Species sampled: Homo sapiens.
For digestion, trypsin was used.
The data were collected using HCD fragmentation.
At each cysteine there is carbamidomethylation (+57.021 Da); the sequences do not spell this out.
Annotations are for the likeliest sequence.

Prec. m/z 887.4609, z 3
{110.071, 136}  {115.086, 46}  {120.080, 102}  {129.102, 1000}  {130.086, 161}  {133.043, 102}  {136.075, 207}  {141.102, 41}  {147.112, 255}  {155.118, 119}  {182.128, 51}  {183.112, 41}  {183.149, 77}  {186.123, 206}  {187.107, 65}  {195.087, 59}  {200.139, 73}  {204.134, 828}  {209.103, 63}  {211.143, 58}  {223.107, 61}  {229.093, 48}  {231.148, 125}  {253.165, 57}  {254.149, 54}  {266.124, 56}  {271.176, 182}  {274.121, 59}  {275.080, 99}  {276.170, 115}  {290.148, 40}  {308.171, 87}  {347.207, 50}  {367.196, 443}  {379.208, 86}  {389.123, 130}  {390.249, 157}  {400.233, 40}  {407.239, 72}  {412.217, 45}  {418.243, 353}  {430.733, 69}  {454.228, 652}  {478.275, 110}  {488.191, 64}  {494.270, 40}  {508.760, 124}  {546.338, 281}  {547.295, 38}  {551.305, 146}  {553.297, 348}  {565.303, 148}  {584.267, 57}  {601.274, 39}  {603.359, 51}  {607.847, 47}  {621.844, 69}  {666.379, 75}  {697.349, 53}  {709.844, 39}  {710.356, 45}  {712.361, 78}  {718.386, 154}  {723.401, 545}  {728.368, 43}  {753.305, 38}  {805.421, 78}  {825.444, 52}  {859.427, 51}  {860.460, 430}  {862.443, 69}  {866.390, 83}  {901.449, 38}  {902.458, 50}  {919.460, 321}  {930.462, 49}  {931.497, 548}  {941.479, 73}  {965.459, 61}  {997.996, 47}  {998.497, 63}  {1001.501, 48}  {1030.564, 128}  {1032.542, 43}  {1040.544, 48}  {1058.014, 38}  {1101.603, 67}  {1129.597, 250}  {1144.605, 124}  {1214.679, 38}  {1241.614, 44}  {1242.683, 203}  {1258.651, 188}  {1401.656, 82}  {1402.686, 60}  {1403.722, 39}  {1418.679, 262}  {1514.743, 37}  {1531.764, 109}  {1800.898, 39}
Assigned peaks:
ion	m/z
y1-H2O	129.102
y2	204.134
y4	454.228
y9	931.497
y7	723.401
y3	367.196
y8	860.460
b4	418.243
y5	553.297
b10	919.460
b5	546.338
y13	1418.679
y1	147.112
b12	1129.597
immonium Y	136.075
y2-H2O	186.123
b13	1242.683
y12	1258.651
b3	271.176
y1-NH3	130.086
a4	390.249
b7	718.386
b12^2+	565.303
immonium H	110.071
internal CNN	389.123
y10	1030.564
b11^2+	508.760
y11	1144.605
internal FK	276.170
y14	1531.764
immonium F	120.080
immonium C(cam)	133.043
internal CN	275.080
internal VAH	308.171
internal AHGI	379.208
y13-NH3	1401.656
b8	805.421
internal PL-CO	183.149
y6	666.379
b2	200.139
internal HGIV	407.239
b13^2+	621.844
b9	862.443
y8^2+	430.733
a12	1101.603
y2-NH3	187.107
internal CNNV	488.191
internal AH	209.103
b11-H2O	998.497
internal LC	274.121
internal HG	195.087
internal PL	211.143
b3-H2O	253.165
internal AHG	266.124
b3-NH3	254.149
b2-H2O	182.128
b6	603.359
internal AFK	347.207
internal NN	229.093
b20^2+	997.996
y12-NH3	1241.614
b2-NH3	183.112
b4-H2O	400.233
internal AAF	290.148
y13^2+	709.844
b18	1800.898
a13	1214.679
b10-H2O	901.449
y21^2+	1058.014
y14-NH3	1514.743
Sequence: KAAFKGDSGGPLLCNNVAHGIVSYGK (prob. 0.99)
Explained intensity: 86%
Observed mass: 2659.361 Da
Order not shown by the fragments: K1-A2